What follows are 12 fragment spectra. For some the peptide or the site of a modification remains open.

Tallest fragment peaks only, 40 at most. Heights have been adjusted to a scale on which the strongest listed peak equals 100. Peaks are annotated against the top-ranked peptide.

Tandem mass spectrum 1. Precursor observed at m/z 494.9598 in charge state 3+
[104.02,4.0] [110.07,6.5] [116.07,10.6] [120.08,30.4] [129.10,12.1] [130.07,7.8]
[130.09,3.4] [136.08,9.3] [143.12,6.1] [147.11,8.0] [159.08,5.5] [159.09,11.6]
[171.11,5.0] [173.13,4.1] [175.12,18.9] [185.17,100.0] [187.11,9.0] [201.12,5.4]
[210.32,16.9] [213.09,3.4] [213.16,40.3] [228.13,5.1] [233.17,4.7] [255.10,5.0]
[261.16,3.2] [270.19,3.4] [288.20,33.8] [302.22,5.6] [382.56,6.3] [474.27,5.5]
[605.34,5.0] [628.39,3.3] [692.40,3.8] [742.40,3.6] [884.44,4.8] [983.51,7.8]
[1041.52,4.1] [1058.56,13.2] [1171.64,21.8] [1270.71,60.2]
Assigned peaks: y1 +R = 175.12, y2 +L = 288.20, y4 +GE = 474.27, y9 = 1058.56, y10 +L = 1171.64, y11 +V = 1270.71, y12 2+ +I = 692.40, b2 +VI = 213.16, y2-H2O = 270.19, y9-NH3 = 1041.52, a2 = 185.17, internal LG-CO = 143.12, internal LG = 171.11
Top candidate: VIVLGEIR[Methyl]DGELR, probability 35% or VIVLGE[Methyl]IRDGELR, probability 30% or VIVLGEIRD[Methyl]GELR, probability 25%

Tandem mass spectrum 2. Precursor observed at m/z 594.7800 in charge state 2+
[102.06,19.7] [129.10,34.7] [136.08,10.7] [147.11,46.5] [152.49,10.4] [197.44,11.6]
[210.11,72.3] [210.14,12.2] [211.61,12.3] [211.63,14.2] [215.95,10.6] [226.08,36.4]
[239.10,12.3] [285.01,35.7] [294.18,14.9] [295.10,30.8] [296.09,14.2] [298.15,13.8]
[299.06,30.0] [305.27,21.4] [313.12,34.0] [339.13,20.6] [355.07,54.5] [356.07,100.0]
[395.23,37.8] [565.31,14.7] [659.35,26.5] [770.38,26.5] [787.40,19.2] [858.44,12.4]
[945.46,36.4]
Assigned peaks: y1 +K = 147.11, y2 +F = 294.18, y3 +T = 395.23, y5 +TY = 659.35, y6 +Q = 787.40, y7 +A = 858.44, y8 +S = 945.46, y1-H2O = 129.10, y6-NH3 = 770.38, b2-H2O = 226.08, b3-H2O = 313.12, a1 = 102.06, Y immonium = 136.08
Top candidate: ENSAQTYTFK, probability 99%

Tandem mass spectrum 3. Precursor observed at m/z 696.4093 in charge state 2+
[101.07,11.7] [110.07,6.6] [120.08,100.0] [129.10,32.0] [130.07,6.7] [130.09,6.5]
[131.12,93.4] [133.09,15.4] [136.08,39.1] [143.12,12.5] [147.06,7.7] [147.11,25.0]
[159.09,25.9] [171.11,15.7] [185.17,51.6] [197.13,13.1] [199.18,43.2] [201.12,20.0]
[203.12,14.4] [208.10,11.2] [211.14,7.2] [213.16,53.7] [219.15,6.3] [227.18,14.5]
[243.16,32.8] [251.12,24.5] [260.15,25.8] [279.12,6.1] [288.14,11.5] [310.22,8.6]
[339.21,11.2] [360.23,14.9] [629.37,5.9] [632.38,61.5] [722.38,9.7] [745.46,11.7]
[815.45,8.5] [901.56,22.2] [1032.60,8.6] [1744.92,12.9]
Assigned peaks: y1 +K = 147.11, y5 = 632.38, y6 +L = 745.46, y8 +GV = 901.56, y9 +M = 1032.60, b2 +LV = 213.16, b3 +F = 360.23, y1-H2O = 129.10, y1-NH3 = 130.09, a2 = 185.17, internal MGV = 288.14, internal VLP = 310.22, internal PLQ = 339.21, Q immonium = 101.07, F immonium = 120.08
Top candidate: LVFMGVLPLQFK, probability 99%

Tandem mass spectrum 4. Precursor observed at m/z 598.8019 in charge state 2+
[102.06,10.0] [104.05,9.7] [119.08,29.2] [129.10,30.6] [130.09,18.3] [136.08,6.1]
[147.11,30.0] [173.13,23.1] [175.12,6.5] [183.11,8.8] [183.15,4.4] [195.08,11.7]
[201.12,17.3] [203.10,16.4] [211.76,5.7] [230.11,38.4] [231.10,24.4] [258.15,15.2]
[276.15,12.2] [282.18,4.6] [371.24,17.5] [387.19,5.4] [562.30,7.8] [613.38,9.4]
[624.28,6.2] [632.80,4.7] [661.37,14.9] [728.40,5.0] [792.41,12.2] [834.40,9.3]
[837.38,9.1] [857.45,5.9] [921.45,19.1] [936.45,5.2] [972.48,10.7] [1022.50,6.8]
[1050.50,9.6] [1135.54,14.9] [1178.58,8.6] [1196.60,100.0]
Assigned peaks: y1 +K = 147.11, y2 +E = 276.15, b4 = 562.30, b5 +V = 661.37, b6 +M = 792.41, b7 +Q[Deamidated] = 921.45, b8 +E = 1050.50, y1-H2O = 129.10, y1-NH3 = 130.09, y2-H2O = 258.15, y3-H2O = 387.19, y8-H2O = 1022.50, precursor = 1196.60, E immonium = 102.06, M immonium = 104.05, Y immonium = 136.08
Top candidate: RLYEVMQ[Deamidated]EK, probability 99%

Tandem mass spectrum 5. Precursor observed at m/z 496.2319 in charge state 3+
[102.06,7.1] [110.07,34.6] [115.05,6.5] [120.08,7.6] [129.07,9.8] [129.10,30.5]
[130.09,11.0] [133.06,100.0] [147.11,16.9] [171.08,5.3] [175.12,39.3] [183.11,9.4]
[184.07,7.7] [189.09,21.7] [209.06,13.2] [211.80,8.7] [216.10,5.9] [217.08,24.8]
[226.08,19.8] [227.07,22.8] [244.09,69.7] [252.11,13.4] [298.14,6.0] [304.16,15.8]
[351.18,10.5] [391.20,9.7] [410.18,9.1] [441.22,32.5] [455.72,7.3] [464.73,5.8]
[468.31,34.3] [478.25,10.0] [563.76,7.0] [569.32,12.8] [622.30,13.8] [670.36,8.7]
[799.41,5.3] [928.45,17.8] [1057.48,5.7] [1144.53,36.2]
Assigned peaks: y1 +R = 175.12, y2 +E = 304.16, y3 +H = 441.22, y4 +K = 569.32, y5 +T = 670.36, y6 +E = 799.41, y7 +E = 928.45, y7 2+ = 464.73, y9 +SE = 1144.53, y10 2+ +V = 622.30, b2 +DQ = 244.09, y6-H2O 2+ = 391.20, y7-H2O 2+ = 455.72, y9-H2O 2+ = 563.76, b2-H2O = 226.08, b2-NH3 = 227.07, a2 = 216.10, internal SE-CO = 189.09, internal SE = 217.08, E immonium = 102.06, H immonium = 110.07
Top candidate: DQVSEEETKHER, probability 75%

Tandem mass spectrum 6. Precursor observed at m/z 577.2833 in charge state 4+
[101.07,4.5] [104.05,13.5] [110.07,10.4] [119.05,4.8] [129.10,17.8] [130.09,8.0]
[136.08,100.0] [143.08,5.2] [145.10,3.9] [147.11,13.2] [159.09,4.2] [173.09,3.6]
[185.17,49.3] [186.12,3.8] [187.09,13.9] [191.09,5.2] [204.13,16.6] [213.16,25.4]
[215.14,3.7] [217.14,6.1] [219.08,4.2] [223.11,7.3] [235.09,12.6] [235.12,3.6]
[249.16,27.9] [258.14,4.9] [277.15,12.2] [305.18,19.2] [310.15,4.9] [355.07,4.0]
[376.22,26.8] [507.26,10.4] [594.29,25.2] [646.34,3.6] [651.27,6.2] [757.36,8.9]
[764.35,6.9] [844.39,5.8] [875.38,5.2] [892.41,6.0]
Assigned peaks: no ion series assigned
Top candidate: no confident match

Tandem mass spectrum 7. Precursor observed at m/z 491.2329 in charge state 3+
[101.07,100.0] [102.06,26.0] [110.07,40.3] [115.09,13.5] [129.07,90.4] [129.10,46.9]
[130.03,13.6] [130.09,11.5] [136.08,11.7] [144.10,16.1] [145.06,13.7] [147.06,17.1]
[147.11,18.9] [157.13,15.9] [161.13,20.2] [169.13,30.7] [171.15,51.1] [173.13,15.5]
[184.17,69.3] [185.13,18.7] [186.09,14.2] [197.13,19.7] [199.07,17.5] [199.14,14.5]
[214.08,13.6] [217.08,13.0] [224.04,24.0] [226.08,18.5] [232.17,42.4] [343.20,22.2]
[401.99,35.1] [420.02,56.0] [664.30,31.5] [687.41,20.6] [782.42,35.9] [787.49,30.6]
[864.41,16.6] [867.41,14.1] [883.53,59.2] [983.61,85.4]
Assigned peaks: no ion series assigned
Top candidate: unidentified

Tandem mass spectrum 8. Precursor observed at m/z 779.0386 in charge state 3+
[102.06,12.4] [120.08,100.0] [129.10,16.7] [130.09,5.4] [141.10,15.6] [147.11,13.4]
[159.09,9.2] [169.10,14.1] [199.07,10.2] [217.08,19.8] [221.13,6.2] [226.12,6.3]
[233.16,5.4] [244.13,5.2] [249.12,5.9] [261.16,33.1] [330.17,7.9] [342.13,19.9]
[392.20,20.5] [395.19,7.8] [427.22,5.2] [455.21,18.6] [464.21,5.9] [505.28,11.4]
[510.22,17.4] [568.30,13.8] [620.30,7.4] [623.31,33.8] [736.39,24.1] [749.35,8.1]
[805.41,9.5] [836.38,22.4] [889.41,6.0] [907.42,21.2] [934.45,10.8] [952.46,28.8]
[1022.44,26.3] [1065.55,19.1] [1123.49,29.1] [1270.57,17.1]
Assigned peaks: y1 +K = 147.11, y2 +N = 261.16, y3 +M = 392.20, y4 +L = 505.28, y5 +D = 620.30, y6 +E = 749.35, y7 +S = 836.38, y8 +A = 907.42, y9 +D = 1022.44, y10 +T = 1123.49, y11 +F = 1270.57, b2 +PA = 169.10, b4 +PE = 395.19, b5 +D = 510.22, b6 +I = 623.31, b7 +I = 736.39, b9 +SE = 952.46, b10 +L = 1065.55, y1-H2O = 129.10, y1-NH3 = 130.09, y2-NH3 = 244.13, y8-H2O = 889.41, b8-H2O = 805.41, b9-H2O = 934.45, a2 = 141.10, internal SE-H2O = 199.07, internal SE = 217.08, internal FT-CO = 221.13, internal FT = 249.12, internal ISE = 330.17, internal PED = 342.13, internal PEDI = 455.21, internal PEDII = 568.30, E immonium = 102.06, F immonium = 120.08
Top candidate: PAPEDIISELFTDASEDLMNK, probability 90%

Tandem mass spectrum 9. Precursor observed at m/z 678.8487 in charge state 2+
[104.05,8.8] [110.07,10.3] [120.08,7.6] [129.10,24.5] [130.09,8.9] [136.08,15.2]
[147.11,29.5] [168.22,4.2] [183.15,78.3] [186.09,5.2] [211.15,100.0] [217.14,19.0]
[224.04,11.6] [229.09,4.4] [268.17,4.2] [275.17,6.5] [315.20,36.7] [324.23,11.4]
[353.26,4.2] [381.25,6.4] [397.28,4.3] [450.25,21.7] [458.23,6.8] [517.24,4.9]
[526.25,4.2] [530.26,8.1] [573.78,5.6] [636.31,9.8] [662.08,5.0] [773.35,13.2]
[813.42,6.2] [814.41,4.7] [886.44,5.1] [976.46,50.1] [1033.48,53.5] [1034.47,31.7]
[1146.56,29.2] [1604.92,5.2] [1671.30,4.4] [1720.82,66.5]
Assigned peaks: y4 = 450.25, y6 +AD = 636.31, y9 +PNE = 976.46, y10 +G = 1033.48, y10 2+ = 517.24, y11 +I = 1146.56, y11 2+ = 573.78, b2 +PL = 211.15, b3 +I = 324.23, b4 +G = 381.25, a2 = 183.15, internal IGP = 268.17, F immonium = 120.08
Top candidate: PLIGPNEADFGAR, probability 85%

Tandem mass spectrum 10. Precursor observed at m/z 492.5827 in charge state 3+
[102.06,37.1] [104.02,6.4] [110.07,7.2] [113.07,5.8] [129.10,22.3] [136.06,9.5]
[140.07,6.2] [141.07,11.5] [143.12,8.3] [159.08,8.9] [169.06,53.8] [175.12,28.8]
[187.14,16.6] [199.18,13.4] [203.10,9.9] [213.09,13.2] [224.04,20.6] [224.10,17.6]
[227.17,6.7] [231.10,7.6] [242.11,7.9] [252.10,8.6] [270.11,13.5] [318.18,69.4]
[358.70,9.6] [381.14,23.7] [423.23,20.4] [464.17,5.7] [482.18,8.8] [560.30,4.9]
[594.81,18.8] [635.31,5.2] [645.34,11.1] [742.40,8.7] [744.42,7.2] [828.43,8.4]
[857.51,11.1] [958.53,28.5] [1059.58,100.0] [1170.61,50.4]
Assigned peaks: y1 +R = 175.12, y2 +E[Methyl] = 318.18, y4 +LE = 560.30, y5 2+ +R = 358.70, y6 2+ +E = 423.23, y7 +I = 958.53, y8 +T = 1059.58, y9 2+ +E = 594.81, y10 2+ +T = 645.34, y6-NH3 = 828.43, y9-H2O = 1170.61, b2-H2O = 169.06, b3-H2O = 270.11, a1 = 102.06, a2 = 159.08, internal TE-CO = 203.10, internal TE-H2O = 213.09, internal TE = 231.10
Top candidate: EGTETIERLEE[Methyl]R, probability 85%

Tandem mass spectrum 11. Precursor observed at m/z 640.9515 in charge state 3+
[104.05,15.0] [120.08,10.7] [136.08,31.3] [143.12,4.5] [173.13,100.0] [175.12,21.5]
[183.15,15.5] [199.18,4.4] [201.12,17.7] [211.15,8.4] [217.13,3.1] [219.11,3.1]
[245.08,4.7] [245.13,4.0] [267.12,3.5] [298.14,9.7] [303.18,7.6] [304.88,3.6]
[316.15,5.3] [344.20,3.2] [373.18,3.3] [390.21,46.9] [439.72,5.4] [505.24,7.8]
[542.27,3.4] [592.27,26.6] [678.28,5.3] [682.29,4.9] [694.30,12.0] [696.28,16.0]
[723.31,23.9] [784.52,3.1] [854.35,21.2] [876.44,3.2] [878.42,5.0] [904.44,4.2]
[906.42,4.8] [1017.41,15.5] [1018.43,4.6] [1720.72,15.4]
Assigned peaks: y1 +R = 175.12, y3 +GA = 303.18, y4 +S = 390.21, y5 +D = 505.24, y6 +S = 592.27, y7 +M = 723.31, y8 +M = 854.35, y9 +Y = 1017.41, y15 = 1720.72, b2 +SL = 201.12, b3 +D = 316.15, b6 +E[Cation:Na]LN = 694.30, b8 +PI = 904.44, y4-NH3 = 373.18, b3-H2O = 298.14, a2 = 173.13, internal PI-CO = 183.15, internal PI = 211.15, M immonium = 104.05, Y immonium = 136.08
Top candidate: SLDELNPIYMMSDSGAR with a sodium ion in place of a proton (+21.982 Da); the site is not settled, probability 90%

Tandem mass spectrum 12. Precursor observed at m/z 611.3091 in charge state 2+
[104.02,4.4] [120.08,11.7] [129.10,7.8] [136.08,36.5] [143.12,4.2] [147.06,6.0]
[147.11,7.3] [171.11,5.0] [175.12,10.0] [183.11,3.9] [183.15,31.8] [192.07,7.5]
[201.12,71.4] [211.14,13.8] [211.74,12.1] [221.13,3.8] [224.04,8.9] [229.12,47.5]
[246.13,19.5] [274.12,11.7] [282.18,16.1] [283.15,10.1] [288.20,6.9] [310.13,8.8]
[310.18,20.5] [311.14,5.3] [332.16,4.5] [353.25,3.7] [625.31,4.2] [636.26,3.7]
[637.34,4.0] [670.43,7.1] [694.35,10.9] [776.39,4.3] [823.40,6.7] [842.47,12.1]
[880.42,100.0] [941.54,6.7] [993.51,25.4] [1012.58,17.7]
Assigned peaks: y1 +R = 175.12, y2 +L = 288.20, y5 +NEY = 694.35, y6 +E = 823.40, y7 +G = 880.42, y8 +I = 993.51, b2 +DL = 229.12, a2 = 201.12, internal IG-CO = 143.12, internal IG = 171.11, Y immonium = 136.08
Top candidate: DLIGENEYLR, probability 99%

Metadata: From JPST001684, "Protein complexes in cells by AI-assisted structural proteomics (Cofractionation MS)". Taxonomy: Bacillus subtilis subsp. subtilis str. 168. Protease for the digest: trypsin. Instrument | Q Exactive.